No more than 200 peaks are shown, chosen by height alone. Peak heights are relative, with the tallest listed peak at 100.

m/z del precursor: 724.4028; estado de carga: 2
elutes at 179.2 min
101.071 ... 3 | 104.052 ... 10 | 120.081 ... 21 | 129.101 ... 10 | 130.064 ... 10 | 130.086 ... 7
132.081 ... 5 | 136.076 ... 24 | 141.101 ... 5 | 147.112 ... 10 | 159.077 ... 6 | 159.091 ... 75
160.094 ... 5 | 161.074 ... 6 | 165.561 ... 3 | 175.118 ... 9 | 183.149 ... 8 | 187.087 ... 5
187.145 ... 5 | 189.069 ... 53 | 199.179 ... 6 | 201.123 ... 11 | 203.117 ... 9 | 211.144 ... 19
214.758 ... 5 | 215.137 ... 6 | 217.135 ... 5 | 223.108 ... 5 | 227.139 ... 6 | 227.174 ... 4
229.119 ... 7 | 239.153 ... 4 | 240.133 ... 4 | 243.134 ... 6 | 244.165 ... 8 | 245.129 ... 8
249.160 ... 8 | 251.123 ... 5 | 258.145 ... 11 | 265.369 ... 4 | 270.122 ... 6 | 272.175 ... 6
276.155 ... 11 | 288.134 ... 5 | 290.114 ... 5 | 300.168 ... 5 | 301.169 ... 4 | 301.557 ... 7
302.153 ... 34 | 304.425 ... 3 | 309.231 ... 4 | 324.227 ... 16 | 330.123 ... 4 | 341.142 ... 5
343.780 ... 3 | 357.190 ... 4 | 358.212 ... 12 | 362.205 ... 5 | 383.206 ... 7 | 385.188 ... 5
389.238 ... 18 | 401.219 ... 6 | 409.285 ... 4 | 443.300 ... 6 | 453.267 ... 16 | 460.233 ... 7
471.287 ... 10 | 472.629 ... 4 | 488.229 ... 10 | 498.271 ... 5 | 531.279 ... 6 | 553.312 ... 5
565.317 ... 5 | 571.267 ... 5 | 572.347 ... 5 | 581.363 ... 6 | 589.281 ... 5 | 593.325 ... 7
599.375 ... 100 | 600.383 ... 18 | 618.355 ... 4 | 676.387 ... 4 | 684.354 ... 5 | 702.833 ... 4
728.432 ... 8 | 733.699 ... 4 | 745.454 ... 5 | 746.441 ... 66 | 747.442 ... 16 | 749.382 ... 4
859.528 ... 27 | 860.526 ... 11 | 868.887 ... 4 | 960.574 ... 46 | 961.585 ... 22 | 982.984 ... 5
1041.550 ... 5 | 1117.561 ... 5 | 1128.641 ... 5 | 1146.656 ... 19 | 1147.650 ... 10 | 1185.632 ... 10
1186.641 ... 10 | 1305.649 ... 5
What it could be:
#1 MGLWTIFPLLEK: high
Mods: none
Calculated monoisotopic mass: 1446.7945 Da
Explained intensity: 73%
Protein match: Fringe-like glycosyltransferase domain-containing protein (DPMN_009185, A0A9D4RZW8)
Residues: 84-95
Precursor neutral mass: 1446.791 Da
Order not fixed by the main ion series: M1-G2, P8-L9
Annotation:
- y5, 599.38
- Imm-W, 159.09
- y6, 746.44
- b2, 189.07
- y8, 960.57
- b3, 302.15
- y7, 859.53
- y8 isotope, 961.59
- Imm-F, 120.08
- internal-PL, 211.14
- y9, 1146.66
- y5 isotope, 600.38
- y3, 389.24
- internal-PLL, 324.23
- internal-PLLE, 453.27
- y6 isotope, 747.44
- internal-IFP, 358.21
- y7 isotope, 860.53
- y2-H2O, 258.15
- y2, 276.16
- y9 isotope, 1147.65
- y1, 147.11
- Imm-M, 104.05
- b4, 488.23
- y1-H2O, 129.10
- internal-PL-CO, 183.15
- y6-H2O, 728.43
- internal-FP, 245.13
- internal-LWT-H2O, 383.21
- y1-NH3, 130.09
- internal-LWT, 401.22
- y5-H2O, 581.36
- a2, 161.07
- internal-LL-CO, 199.18
- internal-LW-CO, 272.18
- internal-LE, 243.13
- internal-TI, 215.14
- internal-WT-H2O, 270.12
- b6-H2O, 684.35
- y9-H2O, 1128.64
- internal-TI-CO, 187.15
- b5-H2O, 571.27
- internal-TIF, 362.21
- y9-NH3²⁺, 565.32
- internal-LW, 300.17
- Imm-W isotope, 160.09
- internal-FP-CO, 217.14
- internal-WT, 288.13
- b5, 589.28
- b9-H2O, 1041.55
- internal-LL, 227.17
- internal-GLW, 357.19

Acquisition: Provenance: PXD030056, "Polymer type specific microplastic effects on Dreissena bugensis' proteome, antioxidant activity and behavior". The sample is from Dreissena rostriformis bugensis. Sample conditions: material: digestive gland. Peptides were generated by digestion with trypsin. The experiment used Q Exactive HF-X as its mass spectrometer.